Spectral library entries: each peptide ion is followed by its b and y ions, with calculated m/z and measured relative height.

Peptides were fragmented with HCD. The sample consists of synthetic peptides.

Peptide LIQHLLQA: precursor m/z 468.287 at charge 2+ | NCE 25
218.11 34 y2+
227.18 31 b2+
303.19 4 b5++
331.20 6 y3+
355.23 7 b3+
359.73 11 b6++
423.76 31 b7++
492.29 27 b4+
581.34 4 y5+
605.38 64 b5+
709.40 33 y6+
718.46 100 b6+
822.48 10 y7+
846.52 11 b7+

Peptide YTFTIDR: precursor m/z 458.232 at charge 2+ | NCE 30
175.12 19 y1+
265.12 15 b2+
290.15 4 y2+
326.18 1 y5++
403.23 13 y3+
504.28 38 y4+
651.35 100 y5+
752.39 40 y6+

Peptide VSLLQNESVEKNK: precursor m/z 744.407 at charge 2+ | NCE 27
147.11 25 y1+
187.11 10 b2+
261.16 45 y2+
300.19 53 b3+
389.25 30 y3+
413.28 32 b4+
518.29 28 y4+
538.27 8 y9++
541.33 6 b5+
594.81 78 y10++
617.36 6 y5+
651.36 100 y11++
694.87 85 y12++
704.39 43 y6+
784.42 6 b7+
833.44 29 y7+
947.48 81 y8+
1075.54 99 y9+
1099.56 5 b10+
1188.62 45 y10+
1341.70 6 b12+

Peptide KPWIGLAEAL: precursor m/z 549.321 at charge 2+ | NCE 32
132.10 66 y1+
203.14 53 y2+
226.15 10 b2+
332.18 2 y3+
348.22 1 b6++
383.73 3 b7++
412.23 7 b3+
448.26 3 b8++
525.32 12 b4+
582.34 12 b5+
695.42 46 b6+
766.46 59 b7+
895.50 100 b8+
966.54 43 b9+

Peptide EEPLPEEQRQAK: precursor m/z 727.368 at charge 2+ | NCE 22
147.11 1 y1+
259.09 5 b2+
356.15 6 b3+
469.23 7 b4+
493.26 14 y8++
598.33 100 y10++
630.37 3 y5+
654.31 4 b11++
662.85 9 y11++
759.41 2 y6+
985.51 34 y8+
1098.59 2 y9+
1195.64 6 y10+
1307.62 2 b11+

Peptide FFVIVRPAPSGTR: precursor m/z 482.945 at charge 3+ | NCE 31
175.12 3 y1+
295.14 12 b2+
394.21 2 b3+
421.24 2 y8++
470.77 12 y9++
517.27 1 y5+
527.31 37 y10++
576.85 100 y11++
650.38 25 y12++
685.36 6 y7+

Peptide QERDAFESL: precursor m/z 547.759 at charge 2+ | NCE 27
132.10 32 y1+
219.13 100 y2+
258.11 2 b2+
300.64 1 b5++
348.18 5 y3+
374.17 5 b6++
414.21 2 b3+
438.70 28 b7++
482.21 23 b8++
495.24 1 y4+
529.24 3 b4+
600.27 15 b5+
747.34 36 b6+
837.41 3 y7+
876.38 92 b7+
963.42 23 b8+

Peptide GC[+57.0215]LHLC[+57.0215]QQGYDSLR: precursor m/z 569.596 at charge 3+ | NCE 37
175.12 37 y1+
218.06 21 b2+
288.20 8 y2+
291.15 6 b5++
331.14 2 b3+
371.16 5 b6++
375.24 77 y3+
435.19 5 b7++
468.20 30 b4+
490.26 64 y4+
581.29 29 b5+
653.33 36 y5+
710.35 100 y6+
741.32 23 b6+
838.41 15 y7+
869.38 9 b7+
1054.46 2 b9+
1239.58 2 y10+

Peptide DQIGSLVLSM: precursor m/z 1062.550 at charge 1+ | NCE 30
237.09 8 y2+
244.09 100 b2+
350.17 7 y3+
414.20 30 b4+
501.23 41 b5+
614.31 57 b6+
713.38 55 b7+

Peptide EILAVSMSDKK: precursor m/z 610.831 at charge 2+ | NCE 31
147.11 19 y1+
243.13 72 b2+
275.21 32 y2+
356.22 28 b3+
390.23 4 y3+
397.71 6 y7++
427.26 24 b4+
433.23 10 y8++
477.27 13 y4+
489.77 37 y9++
526.32 4 b5+
546.31 6 y10++
608.31 15 y5+
695.34 100 y6+
794.41 78 y7+
865.44 90 y8+
978.53 88 y9+